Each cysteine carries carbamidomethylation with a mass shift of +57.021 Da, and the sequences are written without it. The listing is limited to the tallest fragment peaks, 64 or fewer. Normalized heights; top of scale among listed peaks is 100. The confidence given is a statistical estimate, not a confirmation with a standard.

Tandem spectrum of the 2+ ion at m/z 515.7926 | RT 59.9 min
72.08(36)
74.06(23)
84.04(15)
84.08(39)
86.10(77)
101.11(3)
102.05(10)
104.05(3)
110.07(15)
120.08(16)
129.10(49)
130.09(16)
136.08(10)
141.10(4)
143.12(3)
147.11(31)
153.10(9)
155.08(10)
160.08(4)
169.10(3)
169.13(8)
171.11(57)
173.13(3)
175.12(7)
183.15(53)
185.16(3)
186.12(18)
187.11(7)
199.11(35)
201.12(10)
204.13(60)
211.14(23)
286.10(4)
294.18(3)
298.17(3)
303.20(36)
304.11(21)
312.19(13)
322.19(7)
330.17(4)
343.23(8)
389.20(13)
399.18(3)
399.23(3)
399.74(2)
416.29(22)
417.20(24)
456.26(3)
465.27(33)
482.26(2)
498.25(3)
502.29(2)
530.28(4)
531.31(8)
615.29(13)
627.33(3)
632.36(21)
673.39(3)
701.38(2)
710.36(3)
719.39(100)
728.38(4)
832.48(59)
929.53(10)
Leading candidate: TPLSTDIVGK
Estimated confidence: very high
Mods: none; Chemical formula: C45H79N11O16; Precursor mass error: +0.0 ppm; Matched intensity: 85%; Bonds covered: 9 of 9; Residues the ladder does not order: none
Explained peaks:
72.08(36) "immonium V"
74.06(23) "a1"
84.04(15) "n/a"
84.08(39) "immonium K-NH3"
86.10(77) "immonium L/I"
101.11(3) "immonium K"
102.05(10) "n/a"
104.05(3) "n/a"
110.07(15) "n/a"
120.08(16) "n/a"
129.10(49) "y1-H2O"
130.09(16) "y1-NH3"
136.08(10) "n/a"
141.10(4) "n/a"
143.12(3) "n/a"
147.11(31) "y1"
153.10(9) "n/a"
155.08(10) "n/a"
160.08(4) "n/a"
169.10(3) "n/a"
169.13(8) "n/a"
171.11(57) "a2"
173.13(3) "int. LS-CO"
175.12(7) "n/a"
183.15(53) "int. PL-CO"
185.16(3) "n/a"
186.12(18) "y2-H2O"
187.11(7) "y2-NH3"
199.11(35) "b2"
201.12(10) "int. LS"
204.13(60) "y2"
211.14(23) "int. PL"
286.10(4) "int. STD-H2O"
294.18(3) "b3-H2O"
298.17(3) "int. PLS"
303.20(36) "y3"
304.11(21) "int. STD"
312.19(13) "b3"
322.19(7) "n/a"
330.17(4) "int. TDI"
343.23(8) "n/a"
389.20(13) "n/a"
399.18(3) "n/a"
399.23(3) "b4"
399.74(2) "n/a"
416.29(22) "y4"
417.20(24) "int. LSTD"
456.26(3) "y9-H2O^2"
465.27(33) "y9^2"
482.26(2) "b5-H2O"
498.25(3) "n/a"
502.29(2) "n/a"
530.28(4) "n/a"
531.31(8) "y5"
615.29(13) "b6"
627.33(3) "int. PLSTDI"
632.36(21) "y6"
673.39(3) "n/a"
701.38(2) "y7-H2O"
710.36(3) "b7-H2O"
719.39(100) "y7"
728.38(4) "b7"
832.48(59) "y8"
929.53(10) "y9"

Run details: Material from Mytilus edulis was analysed. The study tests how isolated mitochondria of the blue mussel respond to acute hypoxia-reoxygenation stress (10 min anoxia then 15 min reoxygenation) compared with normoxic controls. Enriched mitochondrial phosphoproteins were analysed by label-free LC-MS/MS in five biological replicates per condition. Sample details: material: digestive gland mitochondria; extract: phosphoprotein enrichment; treatment: normoxic control. The peptides come from proteins digested with trypsin. Data acquired on Q Exactive.